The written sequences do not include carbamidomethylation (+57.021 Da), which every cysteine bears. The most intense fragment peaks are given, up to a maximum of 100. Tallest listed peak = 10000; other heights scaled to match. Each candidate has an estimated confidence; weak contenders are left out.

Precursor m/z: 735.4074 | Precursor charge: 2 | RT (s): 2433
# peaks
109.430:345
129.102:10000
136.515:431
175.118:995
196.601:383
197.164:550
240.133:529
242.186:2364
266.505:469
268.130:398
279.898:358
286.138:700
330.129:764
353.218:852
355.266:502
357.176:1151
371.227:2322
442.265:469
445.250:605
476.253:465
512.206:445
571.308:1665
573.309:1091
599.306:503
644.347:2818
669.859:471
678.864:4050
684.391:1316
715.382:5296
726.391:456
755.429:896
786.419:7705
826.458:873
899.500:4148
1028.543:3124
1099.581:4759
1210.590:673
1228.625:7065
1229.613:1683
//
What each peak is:
175.118,y1
242.186,b2
330.129,int. EAE
353.218,b3-H2O
371.227,b3
442.265,b4
445.250,y4
571.308,b5
573.309,y5
644.347,y6
669.859,y13-H2O++
678.864,y13++
684.391,b6
715.382,y7
755.429,b7
786.419,y8
826.458,b8
899.500,y9
1028.543,y10
1099.581,y11
1228.625,y12
Candidate: IKEAELAAAQAQAR
Confidence: very strong, 99%
Competing matches: -
Molecular formula: C62H108N20O21 | Calculated monoisotopic mass: 1468.7998 Da | Precursor mass error: +0.3 ppm | Residues whose order the peaks leave open: A11-A13

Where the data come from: Species sampled: Marchantia polymorpha. Conditions of this sample: run type: fraction series; material: thallus with rhizoids; pooled conditions: Tak-1, Tak-2, Mpfer-1, Mpmri-1; extract: strong cation exchange fractionation; fraction: SCX fraction 8. Digestion protease: trypsin. MS/MS on Q Exactive Plus, fragmentation by HCD.